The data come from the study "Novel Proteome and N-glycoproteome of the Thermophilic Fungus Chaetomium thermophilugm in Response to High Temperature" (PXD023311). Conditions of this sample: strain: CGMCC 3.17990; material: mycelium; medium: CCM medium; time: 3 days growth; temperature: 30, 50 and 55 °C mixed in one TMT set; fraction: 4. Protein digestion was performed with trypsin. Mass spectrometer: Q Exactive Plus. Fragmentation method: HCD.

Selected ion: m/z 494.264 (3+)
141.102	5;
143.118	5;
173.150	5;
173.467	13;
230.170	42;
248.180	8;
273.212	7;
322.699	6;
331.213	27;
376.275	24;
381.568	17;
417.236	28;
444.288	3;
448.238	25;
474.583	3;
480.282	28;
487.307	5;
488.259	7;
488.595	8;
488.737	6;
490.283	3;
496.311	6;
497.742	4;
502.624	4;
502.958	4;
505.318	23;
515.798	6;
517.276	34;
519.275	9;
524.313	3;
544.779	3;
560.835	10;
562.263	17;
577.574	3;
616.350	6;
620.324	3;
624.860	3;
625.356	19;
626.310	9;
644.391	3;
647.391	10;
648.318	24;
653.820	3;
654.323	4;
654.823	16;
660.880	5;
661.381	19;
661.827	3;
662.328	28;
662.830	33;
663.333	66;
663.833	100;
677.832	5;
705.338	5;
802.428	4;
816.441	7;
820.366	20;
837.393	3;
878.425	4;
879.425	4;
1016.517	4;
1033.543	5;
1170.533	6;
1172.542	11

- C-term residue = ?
  Lysine [K].

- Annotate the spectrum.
  m/z 376.275: y1 +K(+229.16)
m/z 505.318: y2 +E
m/z 331.213: y3²⁺ +R
m/z 417.236: y5²⁺ +GD
m/z 1033.543: y7 +AE
m/z 517.276: y7²⁺
m/z 448.238: b1 +(+229.16)-W(+31.99)
m/z 519.275: b2 +A
m/z 648.318: b3 +E
m/z 705.338: b4 +G
m/z 820.366: b5 +D
m/z 488.737: b6²⁺ +R
m/z 487.307: y2-H2O
m/z 644.391: y3-NH3
m/z 322.699: y3-NH3²⁺
m/z 816.441: y5-NH3
m/z 1016.517: y7-NH3
m/z 620.324: a3
m/z 488.259: parent-H2O³⁺
m/z 230.170: tag ion
m/z 488.595: parent-H2O³⁺+i

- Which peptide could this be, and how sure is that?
  (+229.16)-W(+31.99)AEGDREK(+229.16) (90%)

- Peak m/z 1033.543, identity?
  The peak at m/z 1033.543 is y7: the last 7 residues (AEGDREK), charge 1+.

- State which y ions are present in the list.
  y1, y2, y3, y5 and y7.

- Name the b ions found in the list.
  b1, b2, b3, b4, b5 and b6.

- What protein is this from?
  amidase (CTHT_0059210, G0SD75, Chaetomium thermophilum), residues 94 to 101.